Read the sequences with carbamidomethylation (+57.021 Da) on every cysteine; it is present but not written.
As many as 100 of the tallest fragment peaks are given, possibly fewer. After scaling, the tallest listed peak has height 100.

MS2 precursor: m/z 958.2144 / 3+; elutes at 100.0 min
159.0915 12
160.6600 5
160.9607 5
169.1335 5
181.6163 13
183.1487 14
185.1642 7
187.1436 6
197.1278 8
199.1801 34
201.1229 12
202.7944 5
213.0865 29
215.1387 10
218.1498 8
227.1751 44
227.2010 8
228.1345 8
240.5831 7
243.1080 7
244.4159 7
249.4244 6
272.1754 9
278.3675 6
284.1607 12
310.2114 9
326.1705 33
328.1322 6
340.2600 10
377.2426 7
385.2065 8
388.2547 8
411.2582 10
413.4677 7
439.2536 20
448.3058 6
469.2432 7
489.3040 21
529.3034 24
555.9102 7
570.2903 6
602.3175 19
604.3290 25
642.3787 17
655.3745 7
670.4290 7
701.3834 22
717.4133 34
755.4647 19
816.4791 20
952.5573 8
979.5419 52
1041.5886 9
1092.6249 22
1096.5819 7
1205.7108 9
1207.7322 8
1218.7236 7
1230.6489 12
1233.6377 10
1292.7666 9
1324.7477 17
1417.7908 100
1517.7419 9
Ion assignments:
m/z 218.15: y2
m/z 388.25: y4
m/z 489.30: y5
m/z 604.33: y6
m/z 717.41: y7
m/z 816.48: y8
m/z 979.54: y9
m/z 1092.62: y10
m/z 1205.71: y11
m/z 1417.79: y13
m/z 227.18: b2
m/z 340.26: b3
m/z 642.38: b6
m/z 755.46: b7
m/z 1041.59: b10
m/z 201.12: y2-NH3
m/z 1324.75: b13-H2O
m/z 199.18: a2
m/z 187.14: int. IT-CO
m/z 197.13: int. IT-H2O
m/z 213.09: int. PD
m/z 215.14: int. IT
m/z 228.13: int. NI
m/z 326.17: int. IPD
m/z 439.25: int. IPDL
m/z 602.32: int. PDLLY
m/z 701.38: int. PDLLYV
What it could be:
1. IILSTNIGQTSITIPDLLYVIDTGLAK, 99%
Elemental formula: C131H222N30O41; Monoisotopic mass: 2871.6209 Da; Precursor error: +0.2 ppm; Matched intensity: 67%; Residues the ladder does not order: S4-N6, G8-T10, S11-I14, P15-D16, G24-L25, A26-K27

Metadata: Sampled organism(s): Drosophila melanogaster. Recorded for this sample: material: ovary; genotype: transgenic Zucchini-TurboID; treatment: bait: Zucchini-TurboID; extract: streptavidin-enriched biotinylated peptides. The enzyme used for digestion was trypsin. Acquired on Orbitrap Eclipse with HCD.